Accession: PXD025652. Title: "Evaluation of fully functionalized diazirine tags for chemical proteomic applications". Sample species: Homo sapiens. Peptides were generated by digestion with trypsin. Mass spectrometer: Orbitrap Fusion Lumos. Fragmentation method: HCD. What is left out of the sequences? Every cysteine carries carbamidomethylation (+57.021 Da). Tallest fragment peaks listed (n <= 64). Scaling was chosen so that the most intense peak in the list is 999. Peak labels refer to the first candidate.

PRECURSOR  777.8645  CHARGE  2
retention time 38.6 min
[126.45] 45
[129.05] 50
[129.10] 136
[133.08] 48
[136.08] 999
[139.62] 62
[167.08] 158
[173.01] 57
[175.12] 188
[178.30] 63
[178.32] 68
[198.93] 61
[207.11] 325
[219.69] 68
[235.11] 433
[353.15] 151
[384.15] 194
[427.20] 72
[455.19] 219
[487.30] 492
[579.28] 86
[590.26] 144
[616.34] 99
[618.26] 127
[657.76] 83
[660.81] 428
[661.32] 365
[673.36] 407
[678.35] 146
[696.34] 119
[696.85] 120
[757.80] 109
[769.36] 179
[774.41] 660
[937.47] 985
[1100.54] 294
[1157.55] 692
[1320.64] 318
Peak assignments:
mz,ion
175.12,y1
487.30,y4
616.34,y5
673.36,y6
774.41,y7
937.47,y8
1100.54,y9
1157.55,y10
579.28,y10++
1320.64,y11
660.81,y11++
696.34,y12++
235.11,b2
455.19,b4
618.26,b5
207.11,a2
590.26,a5
769.36,precursor-NH3++
384.15,int(YGY)
136.08,imm Y
Peptide: YAYGYYTGEPSKR
Posterior probability: 99%
Modified residues: none; Molecular formula: C72H99N17O22; Monoisotopic mass: 1553.7151 Da; Error: -0.4 ppm; Explained intensity: 80%; Protein's organism: Homo sapiens; Specificity: one end was not made by the enzyme